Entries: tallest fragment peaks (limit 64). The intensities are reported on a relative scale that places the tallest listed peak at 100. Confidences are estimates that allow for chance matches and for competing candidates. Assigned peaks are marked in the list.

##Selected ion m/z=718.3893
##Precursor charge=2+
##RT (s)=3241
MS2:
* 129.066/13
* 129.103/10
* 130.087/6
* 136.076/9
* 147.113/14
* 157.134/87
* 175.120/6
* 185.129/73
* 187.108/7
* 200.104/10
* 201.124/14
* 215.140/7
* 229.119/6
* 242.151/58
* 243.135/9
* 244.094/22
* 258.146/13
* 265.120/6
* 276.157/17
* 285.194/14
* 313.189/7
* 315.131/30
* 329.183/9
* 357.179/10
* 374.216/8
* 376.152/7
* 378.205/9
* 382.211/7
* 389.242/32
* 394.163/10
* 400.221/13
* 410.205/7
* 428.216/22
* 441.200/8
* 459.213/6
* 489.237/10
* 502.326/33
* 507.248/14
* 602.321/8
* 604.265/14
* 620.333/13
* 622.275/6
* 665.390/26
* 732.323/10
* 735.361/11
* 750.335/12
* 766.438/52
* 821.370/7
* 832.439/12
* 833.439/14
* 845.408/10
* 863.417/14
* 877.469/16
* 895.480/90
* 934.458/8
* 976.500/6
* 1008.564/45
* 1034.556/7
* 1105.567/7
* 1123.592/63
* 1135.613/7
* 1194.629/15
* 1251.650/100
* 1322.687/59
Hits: unknown
Neutral mass: 1434.764 Da

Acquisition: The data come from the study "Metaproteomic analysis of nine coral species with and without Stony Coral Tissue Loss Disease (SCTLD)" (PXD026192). The sample was digested using trypsin. The experiment used Orbitrap Fusion Lumos as its mass spectrometer.